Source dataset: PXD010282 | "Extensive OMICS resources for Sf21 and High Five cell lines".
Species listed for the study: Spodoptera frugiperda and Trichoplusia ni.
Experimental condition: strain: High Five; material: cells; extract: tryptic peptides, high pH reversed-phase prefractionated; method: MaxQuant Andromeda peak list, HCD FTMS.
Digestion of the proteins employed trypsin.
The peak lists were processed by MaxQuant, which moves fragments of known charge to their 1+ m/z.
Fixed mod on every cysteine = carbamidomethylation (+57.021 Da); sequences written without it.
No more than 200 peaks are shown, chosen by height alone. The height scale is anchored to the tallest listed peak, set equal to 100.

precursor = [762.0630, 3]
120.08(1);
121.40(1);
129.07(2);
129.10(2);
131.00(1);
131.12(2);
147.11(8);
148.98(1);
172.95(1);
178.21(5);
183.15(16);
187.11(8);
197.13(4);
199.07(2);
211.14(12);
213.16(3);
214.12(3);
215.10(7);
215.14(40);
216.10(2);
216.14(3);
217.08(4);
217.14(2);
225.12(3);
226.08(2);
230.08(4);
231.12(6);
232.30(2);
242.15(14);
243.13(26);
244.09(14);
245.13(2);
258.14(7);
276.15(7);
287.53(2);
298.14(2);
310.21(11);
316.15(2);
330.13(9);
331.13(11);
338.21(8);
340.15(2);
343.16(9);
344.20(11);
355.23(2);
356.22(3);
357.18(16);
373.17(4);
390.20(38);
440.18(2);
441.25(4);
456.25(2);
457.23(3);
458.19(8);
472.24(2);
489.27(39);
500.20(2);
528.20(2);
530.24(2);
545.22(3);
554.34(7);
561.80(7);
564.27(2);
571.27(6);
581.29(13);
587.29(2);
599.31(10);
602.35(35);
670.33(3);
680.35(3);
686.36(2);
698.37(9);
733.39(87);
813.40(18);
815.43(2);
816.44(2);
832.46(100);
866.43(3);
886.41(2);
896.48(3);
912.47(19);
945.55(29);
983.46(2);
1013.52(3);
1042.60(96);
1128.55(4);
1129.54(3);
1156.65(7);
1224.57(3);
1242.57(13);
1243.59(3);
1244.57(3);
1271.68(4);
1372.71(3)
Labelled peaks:
129.10  y(1)-H2O
147.11  y(1)
183.15  int(PL-CO)
187.11  int(DV-CO)
199.07  int(TD-H2O)
211.14  int(PL)
213.16  int(LV)
214.12  int(VN)
215.10  int(DV)
215.14  a(2)
216.14  a(2)+i
217.08  int(TD)
217.14  int(MI-CO)
225.12  b(2)-H2O
230.08  int(DN)
231.12  int(VM)
242.15  int(LQ)
243.13  b(2)
244.09  int(QD)
245.13  int(MI)
258.14  y(2)-H2O
276.15  y(2)
298.14  int(DVT-H2O)
310.21  int(PLV)
316.15  int(DVT)
330.13  int(DVD)
331.13  int(TDN)
338.21  b(3)-H2O
343.16  int(QDV)
344.20  int(LVM)
355.23  int(ILQ)
356.22  b(3)
357.18  int(LQD)
373.17  y(3)-NH3
390.20  y(3)
441.25  int(PLVM)
456.25  int(LQDV)
458.19  int(QDVD)
472.24  y(4)-NH3
489.27  y(4)
554.34  int(PLVMI)
581.29  b(5)-H2O
599.31  b(5)
602.35  y(5)
680.35  b(6)-H2O
698.37  b(6)
733.39  y(6)
813.40  b(7)
815.43  y(7)-NH3
816.44  y(7)-NH3+i
832.46  y(7)
912.47  b(8)
945.55  y(8)
1013.52  b(9)
1042.60  y(9)
1128.55  b(10)
1156.65  y(10)
1224.57  b(11)-H2O
1271.68  y(11)
1372.71  y(12)
Proposed peptide: EILQDVDVTDNPLVMIVNEK (confidence 0.99)
PTMs: none; Explained intensity: 89%; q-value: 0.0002; Source protein: Probable Ufm1-specific protease 2 (LOC113508396, A0A7E5X1Y1); Position in protein: 84-103; Observed mass: 2283.167 Da